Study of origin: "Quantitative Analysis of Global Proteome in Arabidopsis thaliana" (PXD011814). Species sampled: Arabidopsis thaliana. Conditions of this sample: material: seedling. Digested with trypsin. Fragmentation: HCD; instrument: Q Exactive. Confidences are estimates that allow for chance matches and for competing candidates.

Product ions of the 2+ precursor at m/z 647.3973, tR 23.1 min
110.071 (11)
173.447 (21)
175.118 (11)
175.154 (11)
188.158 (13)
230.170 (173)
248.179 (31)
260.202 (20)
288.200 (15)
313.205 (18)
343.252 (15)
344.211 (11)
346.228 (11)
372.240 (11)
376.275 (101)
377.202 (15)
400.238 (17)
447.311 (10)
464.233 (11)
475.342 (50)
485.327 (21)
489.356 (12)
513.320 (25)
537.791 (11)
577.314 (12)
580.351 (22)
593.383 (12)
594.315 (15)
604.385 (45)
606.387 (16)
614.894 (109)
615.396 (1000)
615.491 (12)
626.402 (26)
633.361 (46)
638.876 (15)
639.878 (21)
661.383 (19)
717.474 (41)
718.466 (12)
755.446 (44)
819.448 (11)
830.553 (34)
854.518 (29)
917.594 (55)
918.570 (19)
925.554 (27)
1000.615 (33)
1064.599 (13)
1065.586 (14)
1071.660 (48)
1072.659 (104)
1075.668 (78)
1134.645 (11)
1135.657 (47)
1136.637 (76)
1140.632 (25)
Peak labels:
tag ion 230.170
y_1 376.275
b_1 377.202
b_2-CH4SO 400.238
b_2 464.233
y_2 475.342
b_3-CH4SO 513.320
b_3 577.314
y_3 604.385
parent-CH4SO²⁺ 615.396
b_4-CH4SO 626.402
parent-NH3²⁺ 638.876
y_4 717.474
b_5-CH4SO 755.446
b_5 819.448
y_5 830.553
b_6-CH4SO 854.518
y_6 917.594
Candidates: {"[+229.1629]-M[+15.9949]SLLEVK[+229.1629]": "60%", "[+229.1629]-M[+15.9949]SLIEVK[+229.1629]": "25%"}
Observed mass: 1292.780 Da